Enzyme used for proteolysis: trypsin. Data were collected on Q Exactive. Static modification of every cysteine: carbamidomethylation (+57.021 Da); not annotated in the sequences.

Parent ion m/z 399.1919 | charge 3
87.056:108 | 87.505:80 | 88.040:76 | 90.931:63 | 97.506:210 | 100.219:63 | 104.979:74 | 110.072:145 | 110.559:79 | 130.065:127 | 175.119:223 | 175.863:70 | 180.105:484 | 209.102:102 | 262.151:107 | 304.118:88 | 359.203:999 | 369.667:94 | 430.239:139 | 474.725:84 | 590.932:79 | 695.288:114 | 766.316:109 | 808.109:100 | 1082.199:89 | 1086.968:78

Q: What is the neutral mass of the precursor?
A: The neutral mass is 1194.554 Da, from (m/z − 1.00728) × 3.

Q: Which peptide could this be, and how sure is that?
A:
- NWHAEGAAPSR | 0.99

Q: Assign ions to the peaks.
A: {"a1": 87.056, "H immonium": 110.072, "y1": 175.119, "y3++": 180.105, "int(HA)": 209.102, "y2": 262.151, "y3": 359.203, "y4": 430.239, "b6": 695.288}

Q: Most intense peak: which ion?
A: m/z 359.203 is due to y3, that is, the last 3 residues (PSR), charge 1+.

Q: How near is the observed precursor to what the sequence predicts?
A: Computed m/z 399.1916, giving +0.7 ppm error.